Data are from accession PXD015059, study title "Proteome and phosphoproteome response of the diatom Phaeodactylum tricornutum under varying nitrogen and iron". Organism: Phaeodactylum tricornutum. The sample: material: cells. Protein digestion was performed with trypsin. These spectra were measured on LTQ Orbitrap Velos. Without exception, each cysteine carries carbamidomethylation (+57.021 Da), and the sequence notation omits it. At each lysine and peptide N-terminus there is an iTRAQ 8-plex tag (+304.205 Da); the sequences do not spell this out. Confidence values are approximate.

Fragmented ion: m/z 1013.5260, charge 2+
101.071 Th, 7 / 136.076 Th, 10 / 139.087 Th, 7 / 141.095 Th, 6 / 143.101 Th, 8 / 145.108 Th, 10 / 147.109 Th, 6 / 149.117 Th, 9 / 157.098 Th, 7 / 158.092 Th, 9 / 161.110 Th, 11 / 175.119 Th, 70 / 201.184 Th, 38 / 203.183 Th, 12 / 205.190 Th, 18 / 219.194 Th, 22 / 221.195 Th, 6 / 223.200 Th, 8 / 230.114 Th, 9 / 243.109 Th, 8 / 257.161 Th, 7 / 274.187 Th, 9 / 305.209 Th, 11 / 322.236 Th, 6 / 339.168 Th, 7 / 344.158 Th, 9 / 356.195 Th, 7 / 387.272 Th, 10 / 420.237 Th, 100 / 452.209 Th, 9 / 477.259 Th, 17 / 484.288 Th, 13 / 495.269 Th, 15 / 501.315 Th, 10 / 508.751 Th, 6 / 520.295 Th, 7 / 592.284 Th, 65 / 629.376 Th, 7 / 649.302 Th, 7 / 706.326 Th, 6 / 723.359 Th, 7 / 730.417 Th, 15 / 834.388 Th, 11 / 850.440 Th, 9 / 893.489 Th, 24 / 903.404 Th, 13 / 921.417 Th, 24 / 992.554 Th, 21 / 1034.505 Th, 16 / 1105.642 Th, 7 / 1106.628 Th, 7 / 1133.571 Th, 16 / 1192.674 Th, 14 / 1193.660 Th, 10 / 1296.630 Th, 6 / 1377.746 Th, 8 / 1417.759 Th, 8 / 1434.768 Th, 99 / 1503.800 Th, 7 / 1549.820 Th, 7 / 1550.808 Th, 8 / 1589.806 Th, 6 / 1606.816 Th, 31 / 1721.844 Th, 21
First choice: DGN[Deamidated]GGQSIVYTQNLVR
Match probability: 0.99
Formula: C79[13C]7H140N25[15N]O30
Mass error: -2.9 ppm
Share of listed intensity explained: 70%
Cleavages seen: 15 of 15
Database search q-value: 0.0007
Source protein: Uncharacterized protein (PTTT1_LOCUS6180, A0A8J9X0Y4)
Observed mass: 2025.037 Da
Residues whose order the peaks leave open: none
Assignments:
m/z 101.071: Q immonium
m/z 136.076: Y immonium
m/z 158.092: y1-NH3
m/z 175.119: y1
m/z 230.114: int(TQ)
m/z 243.109: int(QN)
m/z 257.161: y2-NH3
m/z 274.187: y2
m/z 344.158: int(TQN)
m/z 356.195: int(QNL)
m/z 387.272: y3
m/z 420.237: b1
m/z 477.259: b2
m/z 484.288: y4-NH3
m/z 501.315: y4
m/z 592.284: b3
m/z 629.376: y5
m/z 649.302: b4
m/z 706.326: b5
m/z 730.417: y6
m/z 834.388: b6
m/z 893.489: y7
m/z 903.404: b7-H2O
m/z 921.417: b7
m/z 992.554: y8
m/z 1034.505: b8
m/z 1105.642: y9
m/z 1133.571: b9
m/z 1192.674: y10
m/z 1296.630: b10
m/z 1377.746: y12
m/z 1417.759: y13-NH3
m/z 1434.768: y13
m/z 1549.820: y14
m/z 1589.806: y15-NH3
m/z 1606.816: y15